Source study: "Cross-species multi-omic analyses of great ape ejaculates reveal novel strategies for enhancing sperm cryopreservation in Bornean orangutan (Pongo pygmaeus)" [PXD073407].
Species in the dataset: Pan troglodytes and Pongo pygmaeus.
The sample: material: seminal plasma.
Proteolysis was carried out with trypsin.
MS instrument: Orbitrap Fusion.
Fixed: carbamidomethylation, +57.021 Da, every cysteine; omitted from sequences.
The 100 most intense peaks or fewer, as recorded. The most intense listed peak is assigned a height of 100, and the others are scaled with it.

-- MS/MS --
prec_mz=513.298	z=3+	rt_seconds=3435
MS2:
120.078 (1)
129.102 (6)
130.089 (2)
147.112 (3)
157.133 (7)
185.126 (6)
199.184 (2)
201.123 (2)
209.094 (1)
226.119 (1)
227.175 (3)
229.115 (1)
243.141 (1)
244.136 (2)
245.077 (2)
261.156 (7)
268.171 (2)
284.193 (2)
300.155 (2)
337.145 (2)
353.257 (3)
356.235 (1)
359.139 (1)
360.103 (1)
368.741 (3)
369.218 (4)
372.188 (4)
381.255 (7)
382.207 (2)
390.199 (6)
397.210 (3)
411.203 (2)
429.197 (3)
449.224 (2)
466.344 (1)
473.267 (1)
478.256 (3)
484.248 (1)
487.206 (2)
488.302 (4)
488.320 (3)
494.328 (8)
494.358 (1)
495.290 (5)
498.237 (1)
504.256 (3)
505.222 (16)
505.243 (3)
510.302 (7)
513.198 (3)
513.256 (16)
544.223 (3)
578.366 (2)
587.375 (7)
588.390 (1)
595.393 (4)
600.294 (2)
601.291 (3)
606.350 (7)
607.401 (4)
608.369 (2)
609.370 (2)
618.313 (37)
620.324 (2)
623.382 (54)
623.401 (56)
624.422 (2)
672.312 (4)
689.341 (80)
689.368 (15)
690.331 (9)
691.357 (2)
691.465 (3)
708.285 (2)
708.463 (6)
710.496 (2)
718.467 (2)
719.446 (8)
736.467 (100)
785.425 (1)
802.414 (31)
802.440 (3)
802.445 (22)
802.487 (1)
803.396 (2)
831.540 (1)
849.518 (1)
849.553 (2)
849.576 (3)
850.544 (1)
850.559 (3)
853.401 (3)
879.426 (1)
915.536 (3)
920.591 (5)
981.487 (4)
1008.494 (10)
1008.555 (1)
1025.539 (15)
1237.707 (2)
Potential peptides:
1. KNPLGLIIALDENK | high, 99%
Formula: C69H120N18O21 | Backbone bonds with an ion: 10 of 13 | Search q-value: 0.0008 | Neutral mass: 1536.872 Da | Order not fixed by the main ion series: K1-N2, P3-G5
Matched peaks:
147.11: y1
261.16: y2
390.20: y3
505.22: y4
618.31: y5
689.34: y6
802.44: y7
243.14: b2
510.30: b5
623.38: b6
736.47: b7
368.74: b7²⁺
849.55: b8
920.59: b9
129.10: y1-H2O
130.09: y1-NH3
372.19: y3-H2O
487.21: y4-H2O
600.29: y5-H2O
601.29: y5-NH3
672.31: y6-NH3
226.12: b2-NH3
606.35: b6-NH3
718.47: b7-H2O
719.45: b7-NH3
831.54: b8-H2O
595.39: a6
157.13: int. IA-CO
185.13: int. IA
227.18: int. LI
245.08: int. DE
300.16: int. ALD
382.21: int. NPLG
429.20: int. ALDE